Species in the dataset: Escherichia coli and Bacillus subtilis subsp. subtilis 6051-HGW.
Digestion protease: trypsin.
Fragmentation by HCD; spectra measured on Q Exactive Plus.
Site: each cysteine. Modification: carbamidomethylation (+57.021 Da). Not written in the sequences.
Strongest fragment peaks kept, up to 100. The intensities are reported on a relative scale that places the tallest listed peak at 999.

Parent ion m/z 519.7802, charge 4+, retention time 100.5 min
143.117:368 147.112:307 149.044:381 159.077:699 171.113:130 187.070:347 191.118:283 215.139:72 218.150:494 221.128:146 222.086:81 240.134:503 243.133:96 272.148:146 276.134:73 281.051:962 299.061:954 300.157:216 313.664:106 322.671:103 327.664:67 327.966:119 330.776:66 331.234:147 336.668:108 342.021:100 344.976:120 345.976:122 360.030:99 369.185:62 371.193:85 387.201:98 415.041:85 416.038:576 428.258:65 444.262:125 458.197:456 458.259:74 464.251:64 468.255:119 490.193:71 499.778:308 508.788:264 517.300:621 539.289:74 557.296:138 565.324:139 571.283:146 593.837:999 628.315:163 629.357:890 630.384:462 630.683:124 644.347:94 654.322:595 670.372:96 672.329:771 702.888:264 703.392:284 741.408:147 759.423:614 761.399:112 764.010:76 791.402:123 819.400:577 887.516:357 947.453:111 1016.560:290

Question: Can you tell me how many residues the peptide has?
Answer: Peptide length = 19 residues.

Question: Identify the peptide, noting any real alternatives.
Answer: DADRLTFAGIEKEIGELAK - almost certain, 99%

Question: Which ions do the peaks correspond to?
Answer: y1 = 147.112 | y2 = 218.150 | y3 = 331.234 | y5 = 517.300 | y6 = 630.384 | y7 = 759.423 | y8 = 887.516 | y8++ = 444.262 | y9 = 1016.560 | y9++ = 508.788 | y10++ = 565.324 | y11++ = 593.837 | y12++ = 629.357 | y13++ = 702.888 | y17+++ = 630.683 | b2 = 187.070 | b4 = 458.197 | b5 = 571.283 | b6 = 672.329 | b6++ = 336.668 | b7 = 819.400 | b9 = 947.453 | y7-H2O = 741.408 | y9-H2O++ = 499.778 | b6-H2O = 654.322 | b6-H2O++ = 327.664 | a2 = 159.077 | a7 = 791.402 | int. GI-CO = 143.117 | int. GI = 171.113 | int. LT = 215.139 | int. IE = 243.133 | int. FAG = 276.134 | int. GIE = 300.157 | int. AGIE = 371.193 | y13++ isotope = 703.392